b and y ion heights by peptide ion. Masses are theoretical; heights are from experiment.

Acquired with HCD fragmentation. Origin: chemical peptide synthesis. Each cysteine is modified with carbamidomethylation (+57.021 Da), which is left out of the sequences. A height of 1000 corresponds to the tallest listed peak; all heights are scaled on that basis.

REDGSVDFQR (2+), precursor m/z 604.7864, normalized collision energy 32
(175.119, 375) <y1>|(286.151, 196) <b2>|(303.178, 53) <y2>|(380.167, 16) <b7²⁺>|(401.178, 755) <b3>|(450.246, 1000) <y3>|(453.701, 9) <b8²⁺>|(458.199, 25) <b4>|(517.731, 11) <b9²⁺>|(545.231, 61) <b5>
(565.273, 47) <y4>|(644.300, 109) <b6>|(664.341, 17) <y5>|(751.373, 18) <y6>|(759.327, 969) <b7>|(808.395, 608) <y7>|(906.395, 166) <b8>|(923.422, 149) <y8>|(1034.454, 150) <b9>|(1052.464, 132) <y9>

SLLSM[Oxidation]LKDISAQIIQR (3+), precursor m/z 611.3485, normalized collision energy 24
(175.119, 121) <y1>|(201.123, 415) <b2>|(208.634, 15) <y3²⁺>|(265.176, 27) <y4²⁺>|(303.178, 164) <y2>|(314.207, 116) <b3>|(329.206, 94) <y5²⁺>|(364.724, 117) <y6²⁺>|(395.231, 25) <b7²⁺>|(401.239, 36) <b4>
(408.240, 91) <y7²⁺>|(416.262, 607) <y3>|(452.744, 74) <b8²⁺>|(464.782, 28) <y8²⁺>|(509.286, 52) <b9²⁺>|(522.296, 12) <y9²⁺>|(529.346, 506) <y4>|(548.275, 28) <b5>|(552.802, 204) <b10²⁺>|(586.343, 54) <y10²⁺>
(588.321, 91) <b11²⁺>|(642.885, 45) <y11²⁺>|(652.350, 423) <b12²⁺>|(657.404, 476) <y5>|(661.359, 60) <b6>|(708.892, 175) <b13²⁺>|(716.403, 103) <y12²⁺>|(728.441, 237) <y6>|(759.919, 586) <y13²⁺>|(765.434, 57) <b14²⁺>
(789.454, 38) <b7>|(815.473, 320) <y7>|(816.461, 1000) <y14²⁺>|(829.463, 20) <b15²⁺>|(873.003, 12) <y15²⁺>|(904.481, 223) <b8>|(1017.565, 155) <b9>|(1043.584, 25) <y9>|(1104.597, 109) <b10>|(1175.634, 80) <b11>
(1303.693, 54) <b12>

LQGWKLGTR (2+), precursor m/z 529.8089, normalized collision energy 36
(175.119, 89) <y1>|(242.150, 221) <b2>|(276.167, 20) <y2>|(287.687, 41) <y5²⁺>|(299.171, 119) <b3>|(333.188, 246) <y3>|(380.727, 26) <y6²⁺>|(409.238, 98) <y7²⁺>|(446.272, 387) <y4>|(473.267, 100) <y8²⁺>
(574.367, 347) <y5>|(613.346, 4) <b5>|(726.430, 9) <b6>|(760.446, 155) <y6>|(817.468, 1000) <y7>|(884.499, 3) <b8>|(945.526, 89) <y8>

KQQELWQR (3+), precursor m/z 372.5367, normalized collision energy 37
(175.119, 900) <y1>|(193.113, 12) <b3²⁺>|(245.132, 18) <y3²⁺>|(257.161, 204) <b2>|(303.178, 763) <y2>|(385.219, 245) <b3>|(489.257, 1000) <y3>|(514.262, 162) <b4>|(602.341, 117) <y4>|(627.346, 14) <b5>

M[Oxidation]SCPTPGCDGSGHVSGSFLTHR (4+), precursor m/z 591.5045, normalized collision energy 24
(175.119, 56) <y1>|(207.116, 25) <y3²⁺>|(235.075, 155) <b2>|(263.658, 35) <y4²⁺>|(312.178, 53) <y2>|(337.193, 19) <y5²⁺>|(395.105, 517) <b3>|(399.876, 9) <y11³⁺>|(409.219, 9) <y7²⁺>|(413.226, 202) <y3>
(447.893, 40) <y13³⁺>|(486.236, 23) <y14³⁺>|(492.158, 16) <b4>|(502.270, 20) <y9²⁺>|(526.310, 95) <y4>|(539.579, 69) <y15³⁺>|(558.586, 12) <y16³⁺>|(570.799, 19) <y10²⁺>|(590.937, 1000) <y17³⁺>|(593.206, 194) <b5>
(599.310, 38) <y11²⁺>|(624.620, 89) <y18³⁺>|(642.826, 41) <y12²⁺>|(656.971, 295) <y19³⁺>|(671.337, 306) <y13²⁺>|(673.378, 28) <y5>|(710.314, 114) <y20³⁺>|(728.850, 413) <y14²⁺>|(747.280, 33) <b7>|(760.410, 9) <y6>
(802.300, 14) <b16²⁺>|(808.865, 170) <y15²⁺>|(817.432, 57) <y7>|(837.376, 341) <y16²⁺>|(845.816, 19) <b17²⁺>|(885.902, 778) <y17²⁺>|(904.464, 220) <y8>|(907.311, 10) <b8>|(919.351, 13) <b18²⁺>|(936.426, 35) <y18²⁺>
(984.953, 35) <y19²⁺>|(1003.532, 62) <y9>

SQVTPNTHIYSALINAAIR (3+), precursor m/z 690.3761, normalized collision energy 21
(175.119, 33) <y1>|(216.098, 733) <b2>|(288.203, 31) <y2>|(315.166, 226) <b3>|(329.206, 20) <y6²⁺>|(359.240, 41) <y3>|(385.748, 16) <y7²⁺>|(416.214, 129) <b4>|(421.266, 8) <y8²⁺>|(430.277, 42) <y4>
(433.212, 13) <b8²⁺>|(464.782, 8) <y9²⁺>|(489.754, 27) <b9²⁺>|(513.267, 11) <b5>|(544.320, 204) <y5>|(546.314, 10) <y10²⁺>|(571.285, 42) <b10²⁺>|(614.801, 38) <b11²⁺>|(627.310, 7) <b6>|(650.320, 130) <b12²⁺>
(657.404, 203) <y6>|(671.385, 13) <y12²⁺>|(706.862, 138) <b13²⁺>|(721.909, 10) <y13²⁺>|(763.404, 62) <b14²⁺>|(770.488, 73) <y7>|(778.931, 8) <y14²⁺>|(820.426, 19) <b15²⁺>|(827.457, 549) <y15²⁺>|(841.525, 37) <y8>
(855.944, 31) <b16²⁺>|(877.981, 661) <y16²⁺>|(891.463, 15) <b17²⁺>|(927.515, 1000) <y17²⁺>|(948.005, 8) <b18²⁺>|(978.500, 15) <b9>|(1091.621, 43) <y10>|(1141.564, 9) <b10>|(1204.705, 10) <y11>|(1228.596, 5) <b11>
(1299.633, 21) <b12>|(1341.764, 5) <y12>|(1412.717, 8) <b13>

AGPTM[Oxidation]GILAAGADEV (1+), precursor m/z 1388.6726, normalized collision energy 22
(474.202, 28) <b5>|(561.251, 30) <y6>|(632.289, 46) <y7>|(644.307, 284) <b7>|(745.373, 197) <y8>|(757.391, 614) <b8>|(828.428, 863) <b9>|(858.457, 31) <y9>|(899.466, 1000) <b10>|(915.478, 118) <y10>
(956.487, 227) <b11>|(1027.524, 422) <b12>|(1062.514, 81) <y11>|(1142.551, 352) <b13>|(1260.614, 259) <y13>|(1271.594, 530) <b14>|(1317.635, 28) <y14>

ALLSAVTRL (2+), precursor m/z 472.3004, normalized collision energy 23
(132.102, 28) <y1>|(185.128, 501) <b2>|(280.182, 4) <y5²⁺>|(288.203, 25) <y2>|(298.213, 180) <b3>|(323.698, 11) <y6²⁺>|(380.240, 258) <y7²⁺>|(385.245, 76) <b4>|(389.251, 110) <y3>|(406.753, 48) <b8²⁺>
(436.782, 24) <y8²⁺>|(456.282, 36) <b5>|(488.319, 276) <y4>|(555.350, 20) <b6>|(559.356, 332) <y5>|(646.388, 1000) <y6>|(759.472, 713) <y7>|(812.499, 20) <b8>|(872.556, 10) <y8>

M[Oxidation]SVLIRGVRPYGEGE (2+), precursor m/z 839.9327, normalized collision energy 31
(205.082, 269) <y2>|(235.075, 318) <b2>|(334.143, 534) <b3>|(391.146, 131) <y4>|(447.227, 190) <b4>|(514.805, 208) <b9²⁺>|(651.262, 1000) <y6>|(722.899, 170) <y13²⁺>|(737.895, 671) <b13²⁺>|(766.406, 729) <b14²⁺>
(766.415, 729) <y14²⁺>|(963.453, 847) <y9>|(1028.603, 200) <b9>

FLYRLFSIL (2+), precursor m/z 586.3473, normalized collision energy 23
(132.102, 374) <y1>|(245.186, 217) <y2>|(261.160, 188) <b2>|(332.218, 84) <y3>|(420.742, 39) <b6²⁺>|(464.258, 205) <b7²⁺>|(520.800, 117) <b8²⁺>|(693.408, 64) <b5>|(748.472, 60) <y6>|(840.477, 351) <b6>
(911.535, 566) <y7>|(927.509, 1000) <b7>|(1024.619, 50) <y8>|(1040.593, 739) <b8>

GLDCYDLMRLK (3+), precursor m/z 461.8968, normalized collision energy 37
(147.113, 122) <y1>|(171.113, 315) <b2>|(260.197, 93) <y2>|(274.173, 14) <y4²⁺>|(286.140, 29) <b3>|(330.715, 78) <y5²⁺>|(388.228, 52) <y6²⁺>|(416.298, 237) <y3>|(469.760, 88) <y7²⁺>|(547.338, 575) <y4>
(549.775, 110) <y8²⁺>|(607.289, 98) <y9²⁺>|(660.423, 833) <y5>|(775.449, 1000) <y6>|(938.513, 681) <y7>|(1098.543, 9) <y8>

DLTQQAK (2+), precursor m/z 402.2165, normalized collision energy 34
(147.113, 97) <y1>|(218.150, 8) <y2>|(229.118, 161) <b2>|(575.315, 1000) <y5>|(688.399, 4) <y6>

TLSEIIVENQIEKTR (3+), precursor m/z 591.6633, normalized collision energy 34
(175.119, 198) <y1>|(215.139, 1000) <b2>|(276.167, 189) <y2>|(302.171, 196) <b3>|(323.698, 16) <y5²⁺>|(387.727, 18) <y6²⁺>|(404.262, 306) <y3>|(431.214, 115) <b4>|(444.749, 193) <y7²⁺>|(509.270, 280) <y8²⁺>
(533.304, 417) <y4>|(544.298, 45) <b5>|(558.804, 702) <y9²⁺>|(615.346, 622) <y10²⁺>|(646.388, 343) <y5>|(657.382, 26) <b6>|(671.888, 309) <y11²⁺>|(736.409, 88) <y12²⁺>|(774.447, 188) <y6>|(779.925, 521) <y13²⁺>
(836.467, 23) <y14²⁺>|(888.490, 546) <y7>|(999.536, 79) <b9>|(1017.532, 870) <y8>|(1116.601, 912) <y9>|(1127.594, 21) <b10>|(1229.685, 302) <y10>|(1342.769, 49) <y11>

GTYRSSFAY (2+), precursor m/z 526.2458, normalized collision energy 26
(159.076, 25) <b2>|(182.081, 826) <y1>|(253.118, 247) <y2>|(322.140, 8) <b3>|(400.187, 34) <y3>|(400.190, 34) <b7²⁺>|(435.709, 55) <b8²⁺>|(478.241, 43) <b4>|(565.273, 19) <b5>|(652.305, 73) <b6>
(730.352, 23) <y6>|(799.373, 473) <b7>|(870.410, 1000) <b8>|(893.415, 82) <y7>